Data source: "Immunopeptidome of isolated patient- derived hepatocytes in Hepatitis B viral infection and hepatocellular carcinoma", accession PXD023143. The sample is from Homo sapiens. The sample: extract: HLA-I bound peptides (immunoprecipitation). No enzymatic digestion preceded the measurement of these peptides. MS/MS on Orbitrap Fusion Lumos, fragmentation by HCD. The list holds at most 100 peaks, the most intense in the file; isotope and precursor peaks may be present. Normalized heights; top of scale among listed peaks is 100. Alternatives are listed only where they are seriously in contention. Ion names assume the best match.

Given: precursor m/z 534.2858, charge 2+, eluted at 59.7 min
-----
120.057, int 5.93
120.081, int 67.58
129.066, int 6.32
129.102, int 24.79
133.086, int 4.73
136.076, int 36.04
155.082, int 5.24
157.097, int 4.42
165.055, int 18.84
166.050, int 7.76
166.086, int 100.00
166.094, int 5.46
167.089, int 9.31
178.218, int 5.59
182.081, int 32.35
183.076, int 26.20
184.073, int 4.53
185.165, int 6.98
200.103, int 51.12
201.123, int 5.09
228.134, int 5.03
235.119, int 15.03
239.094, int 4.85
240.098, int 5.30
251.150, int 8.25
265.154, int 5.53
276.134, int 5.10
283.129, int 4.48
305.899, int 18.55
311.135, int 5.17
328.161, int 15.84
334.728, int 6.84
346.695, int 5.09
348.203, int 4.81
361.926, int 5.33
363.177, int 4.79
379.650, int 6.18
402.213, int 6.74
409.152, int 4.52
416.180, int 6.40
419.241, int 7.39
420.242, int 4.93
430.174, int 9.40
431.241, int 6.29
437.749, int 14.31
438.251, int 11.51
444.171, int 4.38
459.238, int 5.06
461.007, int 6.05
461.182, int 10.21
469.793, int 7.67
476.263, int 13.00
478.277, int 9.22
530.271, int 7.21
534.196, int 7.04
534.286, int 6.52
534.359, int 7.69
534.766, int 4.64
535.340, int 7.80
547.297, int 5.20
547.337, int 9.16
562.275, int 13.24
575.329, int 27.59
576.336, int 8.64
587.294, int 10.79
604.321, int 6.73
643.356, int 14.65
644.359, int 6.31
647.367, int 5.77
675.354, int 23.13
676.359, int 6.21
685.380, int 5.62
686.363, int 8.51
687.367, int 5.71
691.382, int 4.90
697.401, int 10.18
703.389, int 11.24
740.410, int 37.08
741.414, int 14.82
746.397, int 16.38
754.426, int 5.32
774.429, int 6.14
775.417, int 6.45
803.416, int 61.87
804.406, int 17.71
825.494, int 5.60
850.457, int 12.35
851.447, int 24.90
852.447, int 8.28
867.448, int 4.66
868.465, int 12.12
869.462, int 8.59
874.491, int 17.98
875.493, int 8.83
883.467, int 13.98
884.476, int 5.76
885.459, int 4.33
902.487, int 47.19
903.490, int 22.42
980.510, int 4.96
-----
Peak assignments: 166.086 y1, 120.081 F immonium, 803.416 b8, 200.103 b2, 902.487 b9, 740.410 y7, 575.329 int PHIAGV, 183.076 b2-NH3, 851.447 y8-NH3, 129.102 int GV-CO, 675.354 b6, 903.490 b9 iso1, 874.491 a9, 746.397 b7, 328.161 b3, 235.119 int PH, 741.414 y7 iso1, 643.356 y6, 562.275 b5, 476.263 int QPHI, 868.465 y8, 167.089 y1 iso1, 875.493 a9 iso1, 576.336 int PHIAGV iso1, 869.462 y8 iso1, 852.447 y8-NH3 iso1, 251.150 int HI, 419.241 int PHIA, 402.213 b8^2, 534.286 precursor^2, 775.417 a8, 129.066 int AG, 644.359 y6 iso1, 676.359 b6 iso1, 647.367 a6, 265.154 y2, 311.135 b3-NH3, 228.134 int AGV, 348.203 int PHI, 363.177 int QPH, 157.097 int GV, 885.459 b9-NH3
Top candidate: AQQPHIAGVF (confidence 99%)
Calculated mass: 1066.5560 Da | Precursor error: +1.0 ppm | Explained intensity: 62% | Cleavages seen: 8 of 9 | Protein match: Pumilio homolog 2 (PUM2, Q8TB72) | Residues: 289-298 | Taxon: Homo sapiens